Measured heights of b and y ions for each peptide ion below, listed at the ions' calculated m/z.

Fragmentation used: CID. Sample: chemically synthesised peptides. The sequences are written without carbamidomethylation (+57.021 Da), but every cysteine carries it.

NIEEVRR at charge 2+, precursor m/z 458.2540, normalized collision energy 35
m/z 175.119; rel 773; id y_1,
m/z 228.134; rel 279; id b_2,
m/z 280.169; rel 387; id y_4++,
m/z 331.220; rel 84; id y_2,
m/z 344.690; rel 284; id y_5++,
m/z 357.177; rel 287; id b_3,
m/z 371.198; rel 90; id b_6++,
m/z 401.233; rel 344; id y_6++,
m/z 430.288; rel 999; id y_3,
m/z 486.219; rel 124; id b_4,
m/z 559.331; rel 237; id y_4,
m/z 585.288; rel 136; id b_5,
m/z 688.374; rel 340; id y_5,
m/z 741.389; rel 625; id b_6,
m/z 801.458; rel 42; id y_6

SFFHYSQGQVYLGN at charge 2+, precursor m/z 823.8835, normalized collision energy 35
m/z 235.108; rel 4; id b_2,
m/z 303.166; rel 114; id y_3,
m/z 382.176; rel 4; id b_3,
m/z 449.198; rel 36; id b_7++,
m/z 466.230; rel 317; id y_4,
m/z 477.709; rel 3; id b_8++,
m/z 519.235; rel 31; id b_4,
m/z 541.738; rel 14; id b_9++,
m/z 565.298; rel 152; id y_5,
m/z 591.272; rel 117; id b_10++,
m/z 672.804; rel 396; id b_11++,
m/z 682.298; rel 75; id b_5,
m/z 693.357; rel 41; id y_6,
m/z 706.833; rel 94; id y_12++,
m/z 729.346; rel 999; id b_12++,
m/z 750.378; rel 150; id y_7,
m/z 757.857; rel 343; id b_13++,
m/z 769.330; rel 90; id b_6,
m/z 780.367; rel 7; id y_13++,
m/z 878.437; rel 61; id y_8,
m/z 897.389; rel 170; id b_7,
m/z 954.410; rel 51; id b_8,
m/z 965.469; rel 44; id y_9,
m/z 1082.469; rel 370; id b_9,
m/z 1128.532; rel 31; id y_10,
m/z 1181.537; rel 849; id b_10,
m/z 1265.591; rel 19; id y_11,
m/z 1344.601; rel 440; id b_11,
m/z 1412.659; rel 6; id y_12,
m/z 1457.685; rel 105; id b_12,
m/z 1514.706; rel 17; id b_13

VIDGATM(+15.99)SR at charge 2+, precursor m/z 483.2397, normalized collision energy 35
m/z 175.119; rel 250; id y_1,
m/z 213.160; rel 253; id b_2,
m/z 262.151; rel 85; id y_2,
m/z 291.139; rel 48; id y_5++,
m/z 319.650; rel 30; id y_6++,
m/z 328.187; rel 95; id b_3,
m/z 377.163; rel 184; id y_7++,
m/z 385.208; rel 139; id b_4,
m/z 409.186; rel 84; id y_3,
m/z 433.705; rel 185; id y_8++,
m/z 456.245; rel 171; id b_5,
m/z 510.234; rel 165; id y_4,
m/z 557.293; rel 77; id b_6,
m/z 581.271; rel 132; id y_5,
m/z 638.293; rel 247; id y_6,
m/z 704.328; rel 106; id b_7,
m/z 753.320; rel 999; id y_7,
m/z 791.360; rel 165; id b_8,
m/z 866.404; rel 24; id y_8

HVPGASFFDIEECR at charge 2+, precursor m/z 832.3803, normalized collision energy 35
m/z 237.135; rel 60; id b_2,
m/z 334.187; rel 1; id b_3,
m/z 335.150; rel 18; id y_2,
m/z 391.209; rel 13; id b_4,
m/z 422.211; rel 15; id b_8++,
m/z 462.246; rel 9; id b_5,
m/z 464.192; rel 13; id y_3,
m/z 479.725; rel 7; id b_9++,
m/z 536.267; rel 7; id b_10++,
m/z 549.278; rel 3; id b_6,
m/z 558.245; rel 1; id y_8++,
m/z 593.235; rel 21; id y_4,
m/z 637.280; rel 10; id y_10++,
m/z 665.309; rel 121; id b_12++,
m/z 665.790; rel 4; id y_11++,
m/z 696.346; rel 11; id b_7,
m/z 706.319; rel 49; id y_5,
m/z 714.317; rel 549; id y_12++,
m/z 763.851; rel 83; id y_13++,
m/z 821.346; rel 17; id y_6,
m/z 843.415; rel 5; id b_8,
m/z 958.442; rel 34; id b_9,
m/z 968.414; rel 27; id y_7,
m/z 1071.526; rel 11; id b_10,
m/z 1115.483; rel 22; id y_8,
m/z 1200.568; rel 10; id b_11,
m/z 1202.515; rel 39; id y_9,
m/z 1273.552; rel 14; id y_10,
m/z 1329.611; rel 16; id b_12,
m/z 1330.573; rel 13; id y_11,
m/z 1427.626; rel 999; id y_12,
m/z 1489.642; rel 5; id b_13,
m/z 1526.694; rel 6; id y_13

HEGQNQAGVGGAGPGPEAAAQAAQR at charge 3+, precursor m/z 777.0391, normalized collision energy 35
m/z 267.109; rel 9; id b_2,
m/z 283.620; rel 2; id b_5++,
m/z 287.159; rel 1; id y_5++,
m/z 303.178; rel 44; id y_2,
m/z 324.130; rel 1; id b_3,
m/z 347.649; rel 3; id b_6++,
m/z 358.196; rel 3; id y_7++,
m/z 374.215; rel 67; id y_3,
m/z 383.167; rel 7; id b_7++,
m/z 393.714; rel 5; id y_8++,
m/z 411.678; rel 11; id b_8++,
m/z 445.252; rel 144; id y_4,
m/z 452.189; rel 31; id b_4,
m/z 458.236; rel 2; id y_9++,
m/z 461.212; rel 30; id b_9++,
m/z 489.723; rel 13; id b_10++,
m/z 506.762; rel 141; id y_10++,
m/z 518.234; rel 30; id b_11++,
m/z 535.273; rel 15; id y_11++,
m/z 553.752; rel 77; id b_12++,
m/z 566.232; rel 27; id b_5,
m/z 573.310; rel 278; id y_5,
m/z 582.263; rel 177; id b_13++,
m/z 583.799; rel 999; id y_12++,
m/z 612.310; rel 511; id y_13++,
m/z 630.789; rel 35; id b_14++,
m/z 644.347; rel 198; id y_6,
m/z 659.300; rel 167; id b_15++,
m/z 676.339; rel 150; id y_15++,
m/z 694.290; rel 57; id b_6,
m/z 704.850; rel 480; id y_16++,
m/z 715.385; rel 181; id y_7,
m/z 765.327; rel 187; id b_7,
m/z 772.348; rel 1; id b_17++,
m/z 786.422; rel 117; id y_8,
m/z 807.866; rel 136; id b_18++,
m/z 818.414; rel 93; id y_19++,
m/z 822.349; rel 57; id b_8,
m/z 843.385; rel 211; id b_19++,
m/z 878.904; rel 174; id b_20++,
m/z 882.443; rel 27; id y_20++,
m/z 915.464; rel 19; id y_9,
m/z 921.417; rel 327; id b_9,
m/z 939.464; rel 21; id y_21++,
m/z 942.933; rel 203; id b_21++,
m/z 978.439; rel 336; id b_10,
m/z 978.451; rel 336; id b_22++,
m/z 1003.494; rel 1; id y_22++,
m/z 1012.517; rel 283; id y_10,
m/z 1013.970; rel 205; id b_23++,
m/z 1032.004; rel 4; id y_23++,
m/z 1035.460; rel 55; id b_11,
m/z 1069.538; rel 68; id y_11,
m/z 1106.497; rel 325; id b_12,
m/z 1163.519; rel 429; id b_13,
m/z 1166.591; rel 263; id y_12,
m/z 1223.613; rel 132; id y_13,
m/z 1260.572; rel 2; id b_14,
m/z 1294.650; rel 9; id y_14,
m/z 1317.593; rel 76; id b_15,
m/z 1351.671; rel 12; id y_15,
m/z 1408.693; rel 42; id y_16,
m/z 1507.761; rel 1; id y_17,
m/z 1614.725; rel 1; id b_18,
m/z 1685.763; rel 2; id b_19,
m/z 1756.800; rel 1; id b_20

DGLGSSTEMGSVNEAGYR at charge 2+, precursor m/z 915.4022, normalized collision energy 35
m/z 286.140; rel 12; id b_3,
m/z 338.182; rel 35; id y_2,
m/z 343.161; rel 15; id b_4,
m/z 395.204; rel 212; id y_3,
m/z 430.193; rel 40; id b_5,
m/z 466.241; rel 204; id y_4,
m/z 476.728; rel 2; id y_9++,
m/z 517.225; rel 22; id b_6,
m/z 542.248; rel 3; id y_10++,
m/z 595.283; rel 127; id y_5,
m/z 606.769; rel 3; id y_11++,
m/z 618.273; rel 29; id b_7,
m/z 657.293; rel 7; id y_12++,
m/z 700.809; rel 4; id y_13++,
m/z 709.326; rel 679; id y_6,
m/z 744.325; rel 32; id y_14++,
m/z 747.316; rel 141; id b_8,
m/z 772.836; rel 206; id y_15++,
m/z 808.395; rel 235; id y_7,
m/z 829.378; rel 103; id y_16++,
m/z 857.889; rel 94; id y_17++,
m/z 878.356; rel 293; id b_9,
m/z 895.427; rel 296; id y_8,
m/z 935.378; rel 111; id b_10,
m/z 952.448; rel 999; id y_9,
m/z 1022.410; rel 75; id b_11,
m/z 1083.489; rel 644; id y_10,
m/z 1121.478; rel 103; id b_12,
m/z 1212.531; rel 280; id y_11,
m/z 1235.521; rel 63; id b_13,
m/z 1313.579; rel 192; id y_12,
m/z 1364.563; rel 151; id b_14,
m/z 1400.611; rel 229; id y_13,
m/z 1435.601; rel 113; id b_15,
m/z 1487.643; rel 63; id y_14,
m/z 1492.622; rel 27; id b_16,
m/z 1544.665; rel 46; id y_15,
m/z 1655.685; rel 49; id b_17,
m/z 1657.749; rel 6; id y_16